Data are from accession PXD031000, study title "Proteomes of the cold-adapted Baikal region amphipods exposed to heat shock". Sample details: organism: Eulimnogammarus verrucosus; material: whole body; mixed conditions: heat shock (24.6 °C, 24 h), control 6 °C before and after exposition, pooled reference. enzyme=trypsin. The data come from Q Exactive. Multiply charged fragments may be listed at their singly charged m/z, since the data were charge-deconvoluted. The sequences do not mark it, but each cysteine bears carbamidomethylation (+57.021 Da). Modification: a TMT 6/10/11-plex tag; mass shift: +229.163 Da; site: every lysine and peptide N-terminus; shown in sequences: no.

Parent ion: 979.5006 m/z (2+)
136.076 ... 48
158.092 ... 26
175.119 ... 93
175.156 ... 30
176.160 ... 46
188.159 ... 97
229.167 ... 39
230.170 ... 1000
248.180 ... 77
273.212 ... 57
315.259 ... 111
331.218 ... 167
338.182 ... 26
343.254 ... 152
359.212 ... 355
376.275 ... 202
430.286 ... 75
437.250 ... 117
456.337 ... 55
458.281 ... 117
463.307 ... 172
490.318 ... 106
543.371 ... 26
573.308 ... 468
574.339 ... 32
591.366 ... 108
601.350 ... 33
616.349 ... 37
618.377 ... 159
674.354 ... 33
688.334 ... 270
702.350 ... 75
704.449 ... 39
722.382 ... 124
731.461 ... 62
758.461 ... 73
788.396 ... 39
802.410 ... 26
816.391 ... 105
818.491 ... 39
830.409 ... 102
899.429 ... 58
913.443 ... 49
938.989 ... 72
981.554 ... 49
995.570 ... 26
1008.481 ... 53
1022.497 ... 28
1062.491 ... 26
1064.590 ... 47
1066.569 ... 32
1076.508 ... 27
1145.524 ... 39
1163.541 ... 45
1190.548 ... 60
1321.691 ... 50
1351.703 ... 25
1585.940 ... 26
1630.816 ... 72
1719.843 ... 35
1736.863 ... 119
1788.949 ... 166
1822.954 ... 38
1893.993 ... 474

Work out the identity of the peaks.
y1 376.275 | y2 463.307 | y3 591.366 | y4 704.449 | y5 818.491 | y6 981.554 | b1 359.212 | b2 458.281 | b3 573.308 | b4 702.350 | b5 830.409 | y3-NH3 574.339 | y7-CH4SO 1064.590 | y9-CH4SO 1321.691 | b6-CH4SO 913.443 | b7-CH4SO 1076.508 | b8-CH4SO 1190.548 | a1 331.218 | a2 430.286 | a4 674.354 | a5 802.410 | Y immonium 136.076 | whole tag 230.170

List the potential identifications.
1) EVDEQM[Oxidation]YNIQSK: confident, 99%

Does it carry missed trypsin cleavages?
No missed sites.

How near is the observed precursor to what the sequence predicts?
Error -0.1 ppm vs. calculated m/z 979.5007.

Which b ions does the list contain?
b1, b2, b3, b4 and b5.